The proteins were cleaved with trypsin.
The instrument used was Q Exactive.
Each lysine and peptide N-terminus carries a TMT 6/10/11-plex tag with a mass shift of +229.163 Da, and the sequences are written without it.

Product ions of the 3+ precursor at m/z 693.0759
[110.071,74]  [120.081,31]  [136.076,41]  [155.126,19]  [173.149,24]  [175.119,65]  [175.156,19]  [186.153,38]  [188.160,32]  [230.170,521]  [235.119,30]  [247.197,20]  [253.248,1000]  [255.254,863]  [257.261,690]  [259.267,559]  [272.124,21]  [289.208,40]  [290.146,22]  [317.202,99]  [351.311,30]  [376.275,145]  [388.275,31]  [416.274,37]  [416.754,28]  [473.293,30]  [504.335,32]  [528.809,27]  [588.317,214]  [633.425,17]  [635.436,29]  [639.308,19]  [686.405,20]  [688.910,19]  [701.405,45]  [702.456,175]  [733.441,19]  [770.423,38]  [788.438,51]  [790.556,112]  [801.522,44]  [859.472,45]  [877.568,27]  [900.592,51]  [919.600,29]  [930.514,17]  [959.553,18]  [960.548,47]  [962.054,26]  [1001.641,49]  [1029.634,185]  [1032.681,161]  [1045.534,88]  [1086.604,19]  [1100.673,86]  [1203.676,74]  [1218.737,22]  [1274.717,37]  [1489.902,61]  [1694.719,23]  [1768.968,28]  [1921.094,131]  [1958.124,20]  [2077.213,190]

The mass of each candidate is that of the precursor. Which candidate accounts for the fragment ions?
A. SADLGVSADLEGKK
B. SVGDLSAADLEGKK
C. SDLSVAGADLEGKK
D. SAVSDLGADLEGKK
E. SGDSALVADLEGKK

The answer is B. Matches among the b and y ions: 9 for A, 16 for B, 9 for C, 9 for D and 9 for E.

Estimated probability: 99%
Annotation:
376.275  y1
790.556  y3
919.600  y4
1032.681  y5
1218.737  y7
688.910  y9^2
1489.902  y10
317.202  b1
416.274  b2
473.293  b3
588.317  b4
701.405  b5
788.438  b6
859.472  b7
930.514  b8
1045.534  b9
770.423  b6-H2O
289.208  a1
388.275  a2
2077.213  parent
230.170  cleaved tag